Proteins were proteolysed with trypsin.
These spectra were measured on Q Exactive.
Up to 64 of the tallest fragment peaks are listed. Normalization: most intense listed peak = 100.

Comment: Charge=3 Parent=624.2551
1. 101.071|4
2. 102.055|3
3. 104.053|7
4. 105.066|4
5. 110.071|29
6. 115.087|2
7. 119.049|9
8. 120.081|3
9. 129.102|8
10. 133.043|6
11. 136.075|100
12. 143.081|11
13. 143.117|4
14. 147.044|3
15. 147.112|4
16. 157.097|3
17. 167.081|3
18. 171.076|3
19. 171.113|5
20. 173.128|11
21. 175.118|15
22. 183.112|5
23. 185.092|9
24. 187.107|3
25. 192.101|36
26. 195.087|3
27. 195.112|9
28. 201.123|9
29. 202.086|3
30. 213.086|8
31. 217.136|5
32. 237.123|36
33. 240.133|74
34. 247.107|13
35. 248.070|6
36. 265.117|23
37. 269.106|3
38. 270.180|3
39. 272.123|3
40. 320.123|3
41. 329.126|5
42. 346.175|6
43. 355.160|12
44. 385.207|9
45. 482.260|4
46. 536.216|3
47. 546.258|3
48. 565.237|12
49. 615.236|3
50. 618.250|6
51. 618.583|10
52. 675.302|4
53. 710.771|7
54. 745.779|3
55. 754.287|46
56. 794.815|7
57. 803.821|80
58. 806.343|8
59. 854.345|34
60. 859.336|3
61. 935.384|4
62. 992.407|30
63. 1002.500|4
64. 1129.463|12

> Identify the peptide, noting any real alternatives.
YTVSC[+57.0215]MHGEMEQNER 99%

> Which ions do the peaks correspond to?
101.071 -> Imm-Q; 102.055 -> Imm-E; 104.053 -> Imm-M; 110.071 -> Imm-H; 133.043 -> Imm-C(cam); 136.075 -> Imm-Y; 173.128 -> TV-CO internal; 175.118 -> y1+; 183.112 -> TV-H2O internal; 187.107 -> VS internal; 195.087 -> HG internal; 201.123 -> TV internal; 237.123 -> a2+; 247.107 -> b2-H2O+; 248.070 -> SC[+57.0215] internal; 265.117 -> b2+; 269.106 -> MH internal; 346.175 -> b3-H2O+; 536.216 -> y13+++; 546.258 -> y4+; 565.237 -> y9++; 618.250 -> precursor-H2O+++; 618.583 -> precursor-NH3+++; 675.302 -> y5+; 710.771 -> y11++; 745.779 -> y12-NH3++; 754.287 -> y12++; 794.815 -> y13-H2O++; 803.821 -> y13++; 806.343 -> y6+; 854.345 -> y14++; 935.384 -> y7+; 992.407 -> y8+; 1129.463 -> y9+